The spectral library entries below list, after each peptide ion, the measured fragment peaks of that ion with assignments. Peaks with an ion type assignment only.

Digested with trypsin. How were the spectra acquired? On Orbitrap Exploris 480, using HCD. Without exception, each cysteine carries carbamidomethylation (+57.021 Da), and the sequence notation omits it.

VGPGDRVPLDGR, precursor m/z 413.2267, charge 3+
112.09:15 = Imm-R-NH3
129.10:100 = a2
157.10:19 = b2
175.12:36 = y1
232.14:96 = y2
361.19:41 = y10+++
406.74:17 = y7++
492.76:73 = y9++
541.29:35 = y10++
557.30:18 = y5
569.80:89 = y11++
Reliability: confident, 99%

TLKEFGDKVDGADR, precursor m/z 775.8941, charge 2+
175.12:55 = y1
187.14:69 = a2
215.14:19 = b2
242.18:9 = internal LK
343.23:11 = b3
418.20:72 = y4
454.26:11 = b4-H2O
472.28:41 = b4
533.23:19 = y5
540.26:11 = y10++
604.78:14 = y11++
619.34:11 = b5
632.29:17 = y6
659.82:7 = y12-H2O++
660.32:12 = y12-NH3++
668.83:100 = y12++
725.37:17 = y13++
760.39:45 = y7
766.88:18 = parent-H2O++
875.42:13 = y8
932.44:68 = y9
1079.51:93 = y10
1133.58:13 = b10
1190.54:17 = y11-H2O
1208.55:81 = y11
1336.64:30 = y12
Reliability: confident, 99%